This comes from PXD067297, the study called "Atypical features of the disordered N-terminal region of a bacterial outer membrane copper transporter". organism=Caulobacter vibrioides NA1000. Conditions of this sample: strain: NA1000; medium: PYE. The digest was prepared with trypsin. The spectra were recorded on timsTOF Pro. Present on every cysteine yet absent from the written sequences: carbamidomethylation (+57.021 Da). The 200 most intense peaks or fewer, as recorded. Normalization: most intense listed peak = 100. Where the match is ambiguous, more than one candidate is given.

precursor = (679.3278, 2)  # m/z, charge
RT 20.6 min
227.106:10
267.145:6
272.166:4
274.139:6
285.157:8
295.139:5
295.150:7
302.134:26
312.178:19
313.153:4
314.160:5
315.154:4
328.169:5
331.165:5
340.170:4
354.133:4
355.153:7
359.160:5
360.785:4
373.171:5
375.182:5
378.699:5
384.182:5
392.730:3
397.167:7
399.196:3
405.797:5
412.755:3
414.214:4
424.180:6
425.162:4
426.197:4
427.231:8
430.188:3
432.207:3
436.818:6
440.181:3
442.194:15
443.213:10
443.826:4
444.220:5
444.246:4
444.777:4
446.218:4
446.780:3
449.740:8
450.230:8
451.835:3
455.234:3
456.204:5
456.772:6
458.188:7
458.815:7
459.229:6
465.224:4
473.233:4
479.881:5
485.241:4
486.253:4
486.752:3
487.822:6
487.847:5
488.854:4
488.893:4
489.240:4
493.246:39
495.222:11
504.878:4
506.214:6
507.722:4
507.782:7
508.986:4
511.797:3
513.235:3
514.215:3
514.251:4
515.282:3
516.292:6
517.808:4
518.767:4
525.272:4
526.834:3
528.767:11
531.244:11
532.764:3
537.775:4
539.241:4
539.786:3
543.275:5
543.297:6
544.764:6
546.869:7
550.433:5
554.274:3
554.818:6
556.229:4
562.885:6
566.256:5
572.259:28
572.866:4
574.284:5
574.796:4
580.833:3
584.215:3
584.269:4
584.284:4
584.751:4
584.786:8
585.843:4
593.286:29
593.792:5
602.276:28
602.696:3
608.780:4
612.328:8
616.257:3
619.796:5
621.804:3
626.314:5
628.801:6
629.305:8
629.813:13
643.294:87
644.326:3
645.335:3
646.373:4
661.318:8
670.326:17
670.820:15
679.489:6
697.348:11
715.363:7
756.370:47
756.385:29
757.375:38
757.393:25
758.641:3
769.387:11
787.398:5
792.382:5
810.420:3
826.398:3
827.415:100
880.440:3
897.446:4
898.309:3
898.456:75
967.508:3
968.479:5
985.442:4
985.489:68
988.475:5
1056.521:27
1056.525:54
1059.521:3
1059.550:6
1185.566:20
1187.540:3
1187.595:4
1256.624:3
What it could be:
- TAEASAALAEMHR (prob. 0.99)
Modified residues: none; Intensity explained: 54%; Backbone bonds with an ion: 11 of 12; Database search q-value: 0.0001; Order not fixed by the main ion series: H12-R13
Peak assignments: y(2) at 312.178 | y(3) at 443.213 | y(4) at 572.259 | y(5) at 643.294 | y(6) at 756.385 | y(6)^2+ at 378.699 | y(7) at 827.415 | y(7)^2+ at 414.214 | y(8) at 898.456 | y(9) at 985.489 | y(9)^2+ at 493.246 | y(10) at 1056.525 | y(10)^2+ at 528.767 | y(11) at 1185.566 | y(11)^2+ at 593.286 | y(12) at 1256.624 | y(12)^2+ at 628.801 | b(3) at 302.134 | b(4) at 373.171 | b(6) at 531.244 | b(7) at 602.276 | b(8) at 715.363 | y(2)-17 at 295.150 | y(3)-17 at 426.197 | y(8)-18 at 880.440 | y(11)-18^2+ at 584.284 | y(12)-18^2+ at 619.796 | b(5)-18 at 442.194 | b(6)-18 at 513.235 | b(7)-18 at 584.269 | b(8)-18 at 697.348 | b(10)-18 at 897.446 | a(3) at 274.139 | a(7) at 574.284 | precursor-18^2+ at 670.326 | y(3) isotope at 444.220 | y(11)^2+ isotope at 593.792 | y(12)^2+ isotope at 629.305 | y(6) isotope at 757.393